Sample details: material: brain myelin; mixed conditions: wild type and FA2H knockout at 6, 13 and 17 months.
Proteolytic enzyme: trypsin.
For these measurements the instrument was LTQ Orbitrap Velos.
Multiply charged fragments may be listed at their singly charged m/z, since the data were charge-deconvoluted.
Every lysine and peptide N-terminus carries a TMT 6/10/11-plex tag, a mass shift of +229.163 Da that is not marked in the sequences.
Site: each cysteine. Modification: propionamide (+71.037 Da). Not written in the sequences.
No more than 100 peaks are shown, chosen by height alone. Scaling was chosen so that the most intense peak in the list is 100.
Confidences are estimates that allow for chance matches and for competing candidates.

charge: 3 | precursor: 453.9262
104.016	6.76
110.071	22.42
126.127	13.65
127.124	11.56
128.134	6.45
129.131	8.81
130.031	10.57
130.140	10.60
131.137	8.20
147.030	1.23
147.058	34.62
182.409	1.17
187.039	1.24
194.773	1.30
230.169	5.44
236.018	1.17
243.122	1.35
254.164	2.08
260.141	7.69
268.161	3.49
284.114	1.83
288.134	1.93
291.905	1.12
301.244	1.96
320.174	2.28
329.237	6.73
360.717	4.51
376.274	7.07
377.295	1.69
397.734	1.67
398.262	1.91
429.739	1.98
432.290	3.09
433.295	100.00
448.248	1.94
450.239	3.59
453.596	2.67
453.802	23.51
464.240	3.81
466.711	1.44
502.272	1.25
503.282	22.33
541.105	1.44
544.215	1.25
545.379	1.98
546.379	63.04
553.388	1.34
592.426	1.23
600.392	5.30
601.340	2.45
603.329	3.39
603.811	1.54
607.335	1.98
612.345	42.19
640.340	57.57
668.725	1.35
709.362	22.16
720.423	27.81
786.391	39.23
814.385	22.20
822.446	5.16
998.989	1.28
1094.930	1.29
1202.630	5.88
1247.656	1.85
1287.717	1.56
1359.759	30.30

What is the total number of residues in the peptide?
7 residues long.

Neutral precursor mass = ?
Result 1358.757 Da; calc: (m/z − 1.00728) × 3.

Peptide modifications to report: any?
None.

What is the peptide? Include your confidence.
VCHCLGK (near certain)

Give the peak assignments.
376.274 → y1 +K
433.295 → y2 +G
546.379 → y3 +L
720.423 → y4 +C
360.717 → y4++
329.237 → b1 +V
503.282 → b2 +C
640.340 → b3 +H
814.385 → b4 +C
464.240 → b5++ +L
301.244 → a1
612.345 → a3
786.391 → a4
448.248 → prec-NH3+++
1359.759 → prec
260.141 → int. CL-CO
288.134 → int. CL
110.071 → H immonium
230.169 → intact tag
126.127 → reporter
127.124 → reporter
128.134 → reporter
129.131 → reporter
130.140 → reporter
131.137 → reporter

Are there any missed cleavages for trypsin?
Missed cleavages: none.

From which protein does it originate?
Myelin proteolipid protein (Plp1, P60202), residues 138 to 144.